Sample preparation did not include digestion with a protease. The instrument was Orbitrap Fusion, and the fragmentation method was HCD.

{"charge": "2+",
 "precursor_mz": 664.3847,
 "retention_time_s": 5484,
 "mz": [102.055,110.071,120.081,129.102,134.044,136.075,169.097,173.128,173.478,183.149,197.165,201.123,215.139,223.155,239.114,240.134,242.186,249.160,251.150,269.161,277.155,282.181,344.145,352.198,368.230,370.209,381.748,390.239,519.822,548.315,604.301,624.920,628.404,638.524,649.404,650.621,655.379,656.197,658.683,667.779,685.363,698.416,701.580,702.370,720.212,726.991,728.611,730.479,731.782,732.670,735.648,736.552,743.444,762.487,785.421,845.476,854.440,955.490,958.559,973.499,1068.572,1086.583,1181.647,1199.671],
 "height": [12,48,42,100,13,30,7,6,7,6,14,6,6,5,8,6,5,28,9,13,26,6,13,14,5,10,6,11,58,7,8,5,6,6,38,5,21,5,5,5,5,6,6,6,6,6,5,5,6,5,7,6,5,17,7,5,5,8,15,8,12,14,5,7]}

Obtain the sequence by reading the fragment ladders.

The precursor is at m/z 664.3847, its charge is 2+, and its neutral mass is 1326.755 Da.

Take water plus a proton (19.018) as the start and read the y series from the C-terminus:
y(n) 370.209: +351.191 = a gap, not read here
y(n) 743.444: +373.235 = a gap, not read here
y(n) 973.499: +230.055 = possibly D + D
y(n) 1086.583: +113.084 = L/I
y(n) 1199.671: +113.088 = L/I
Step from the last y ion to MH+: 128.09 = K

Series: b; read from: N-terminus; start: a proton (1.007):
b2 242.186: +241.179 = a gap that may be K + L/I (this step gives no order)
b(n) 698.416: +456.230 = a gap, not read here
b(n) 845.476: +147.060 = F
b(n) 958.559: +113.083 = L/I
MH+ minus water minus the last b ion: 351.19 = a gap, not read here

b 698.416 plus y 743.444 differs from the neutral mass plus two protons by 113.09 = L/I

Result: KLL{230.055}LFL{351.191}, incomplete where a mass is shown. L stands for leucine or isoleucine, which have the same mass.

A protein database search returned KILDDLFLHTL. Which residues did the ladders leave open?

DD weighs 230.054, for the gap of 230.055.
HTL weighs 351.191, for the gap of 351.191.
Peptide mass: 1326.755 Da (calculated).

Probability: 99%
Assignments: H immonium 110.071 | F immonium 120.081 | y2-H2O 215.139 | b2 242.186 | internal LDD 344.145 | y3-H2O 352.198 | y3 370.209 | b9++ 548.315 | precursor-H2O++ 655.379 | b6 698.416 | y6 743.444 | b7 845.476 | y8-H2O 955.490 | b8 958.559 | y8 973.499 | y9-H2O 1068.572 | y9 1086.583 | y10-H2O 1181.647 | y10 1199.671